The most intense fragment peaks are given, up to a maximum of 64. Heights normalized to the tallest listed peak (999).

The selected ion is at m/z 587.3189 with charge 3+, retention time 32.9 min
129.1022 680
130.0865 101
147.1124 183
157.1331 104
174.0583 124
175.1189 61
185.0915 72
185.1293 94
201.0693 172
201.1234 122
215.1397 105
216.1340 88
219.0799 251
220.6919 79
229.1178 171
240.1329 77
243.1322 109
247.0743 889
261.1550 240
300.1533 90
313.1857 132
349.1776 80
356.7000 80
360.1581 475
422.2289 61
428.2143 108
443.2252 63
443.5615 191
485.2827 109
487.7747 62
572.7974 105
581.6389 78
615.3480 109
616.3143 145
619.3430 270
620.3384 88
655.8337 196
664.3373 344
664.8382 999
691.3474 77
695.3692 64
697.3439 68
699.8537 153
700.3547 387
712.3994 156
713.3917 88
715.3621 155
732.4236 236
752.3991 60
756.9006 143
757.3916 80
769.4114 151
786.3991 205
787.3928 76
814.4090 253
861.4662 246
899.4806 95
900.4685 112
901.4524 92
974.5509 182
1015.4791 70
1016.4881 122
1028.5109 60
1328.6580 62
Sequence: KELENTALELSQKEK - very high
Modifications: none | Formula: C75H130N20O28 | Calculated monoisotopic mass: 1758.9363 Da | Backbone bonds with an ion: 7 of 14 | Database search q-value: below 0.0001 | Protein: Golgin subfamily A member 4 (GOLGA4, Q13439) | Location: 983-997 | Protein's organism: Homo sapiens | Order not fixed by the main ion series: K1-L3, E4-T6, S11-E14
Matched peaks:
129.1022,y1-H2O
130.0865,y1-NH3
147.1124,y1
240.1329,b2-H2O
349.1776,b6-H2O²⁺
422.2289,y7-H2O²⁺
487.7747,y8²⁺
581.6389,parent-NH3³⁺
619.3430,y5
695.3692,y12²⁺
697.3439,b6-H2O
715.3621,b6
732.4236,y6
786.3991,b7
861.4662,y7
899.4806,b8
974.5509,y8
Likely also present: MDLAPSKDMGPPKENK (3+), giving b2 247.0743, y2 261.1550, b3 360.1581, y5 615.3480, y6 712.3994, y9 1015.4791

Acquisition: The specimen is from Homo sapiens. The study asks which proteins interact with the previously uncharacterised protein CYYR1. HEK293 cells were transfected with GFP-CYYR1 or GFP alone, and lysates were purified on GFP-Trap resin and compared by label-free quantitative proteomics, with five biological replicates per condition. Recorded for this sample: strain: HEK293; material: cell lysate; extract: GFP-Trap affinity pull-down. The peptides result from digestion with trypsin. MS2 spectra: HCD, acquired on Q Exactive HF-X.